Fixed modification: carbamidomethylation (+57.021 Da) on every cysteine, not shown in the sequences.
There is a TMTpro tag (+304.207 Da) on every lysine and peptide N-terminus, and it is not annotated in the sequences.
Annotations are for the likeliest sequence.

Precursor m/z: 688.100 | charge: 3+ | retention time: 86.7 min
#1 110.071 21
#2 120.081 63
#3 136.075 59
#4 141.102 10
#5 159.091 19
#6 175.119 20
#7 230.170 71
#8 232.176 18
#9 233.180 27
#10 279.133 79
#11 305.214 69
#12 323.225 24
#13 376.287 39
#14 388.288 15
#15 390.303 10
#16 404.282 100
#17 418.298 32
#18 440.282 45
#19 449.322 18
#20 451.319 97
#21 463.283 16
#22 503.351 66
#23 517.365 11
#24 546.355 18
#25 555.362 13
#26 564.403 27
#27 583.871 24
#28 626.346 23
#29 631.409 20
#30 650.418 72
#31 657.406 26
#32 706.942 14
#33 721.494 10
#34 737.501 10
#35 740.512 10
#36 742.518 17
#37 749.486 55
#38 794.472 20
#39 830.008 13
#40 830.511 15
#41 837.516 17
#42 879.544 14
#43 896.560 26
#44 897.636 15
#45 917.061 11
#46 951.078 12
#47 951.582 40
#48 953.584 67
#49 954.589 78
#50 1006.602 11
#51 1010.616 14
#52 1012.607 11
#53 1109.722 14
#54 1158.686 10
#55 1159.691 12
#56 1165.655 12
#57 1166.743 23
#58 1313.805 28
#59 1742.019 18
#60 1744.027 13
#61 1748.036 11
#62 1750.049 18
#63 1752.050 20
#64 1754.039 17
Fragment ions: none made
Top candidate: none found
Measured neutral mass: 2061.278 Da

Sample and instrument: Species sampled: Homo sapiens. Protein cleavage by trypsin. Instrument: Orbitrap Exploris 480 (fragmentation by HCD).